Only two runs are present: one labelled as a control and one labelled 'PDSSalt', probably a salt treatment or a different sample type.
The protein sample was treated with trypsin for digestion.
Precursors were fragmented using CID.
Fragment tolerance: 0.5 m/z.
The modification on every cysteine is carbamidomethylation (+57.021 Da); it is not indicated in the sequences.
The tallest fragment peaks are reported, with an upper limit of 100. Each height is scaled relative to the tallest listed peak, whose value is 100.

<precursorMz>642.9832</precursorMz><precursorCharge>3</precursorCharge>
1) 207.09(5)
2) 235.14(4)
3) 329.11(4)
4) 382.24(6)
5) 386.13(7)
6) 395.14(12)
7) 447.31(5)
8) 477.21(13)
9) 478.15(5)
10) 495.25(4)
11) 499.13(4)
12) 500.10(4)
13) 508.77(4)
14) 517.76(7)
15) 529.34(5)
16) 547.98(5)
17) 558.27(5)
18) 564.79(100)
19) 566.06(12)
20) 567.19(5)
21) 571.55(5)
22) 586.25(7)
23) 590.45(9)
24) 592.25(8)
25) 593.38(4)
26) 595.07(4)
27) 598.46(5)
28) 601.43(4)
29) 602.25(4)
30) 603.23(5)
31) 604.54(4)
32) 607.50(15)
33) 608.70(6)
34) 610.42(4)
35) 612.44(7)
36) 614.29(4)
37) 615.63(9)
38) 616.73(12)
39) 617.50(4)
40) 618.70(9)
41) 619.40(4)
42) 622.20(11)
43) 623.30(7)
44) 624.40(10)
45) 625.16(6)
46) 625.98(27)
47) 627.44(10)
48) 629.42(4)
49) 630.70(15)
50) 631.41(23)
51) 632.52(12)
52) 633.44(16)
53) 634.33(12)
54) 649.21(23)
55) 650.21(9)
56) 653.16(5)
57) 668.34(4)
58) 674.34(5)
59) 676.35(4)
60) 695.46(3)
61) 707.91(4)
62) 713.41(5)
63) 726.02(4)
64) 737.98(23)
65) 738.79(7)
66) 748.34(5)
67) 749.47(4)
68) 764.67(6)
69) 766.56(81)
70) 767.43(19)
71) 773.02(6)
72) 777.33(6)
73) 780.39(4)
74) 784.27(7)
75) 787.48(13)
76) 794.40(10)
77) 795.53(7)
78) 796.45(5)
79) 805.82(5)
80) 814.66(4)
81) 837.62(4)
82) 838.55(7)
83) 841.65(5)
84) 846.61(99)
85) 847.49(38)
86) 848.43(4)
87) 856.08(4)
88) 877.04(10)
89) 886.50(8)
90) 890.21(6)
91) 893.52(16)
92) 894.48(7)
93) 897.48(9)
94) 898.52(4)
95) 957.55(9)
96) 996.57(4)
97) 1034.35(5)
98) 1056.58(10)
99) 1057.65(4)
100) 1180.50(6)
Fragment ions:
477.21: y4
592.25: y5
649.21: y6
748.34: y7
1034.35: y10
517.76: y10^2
382.24: b4
495.25: b5
566.06: b6
794.40: b8
893.52: b9
590.45: b12^2
877.04: b18^2
630.70: b13-H2O^2
593.38: y5 isotope
650.21: y6 isotope
894.48: b9 isotope
Top hit: NPAVIADLVGDNVGDCAAR
ID confidence: 0.99
Molecular formula: C79H131N25O29S
Error: +0.6 ppm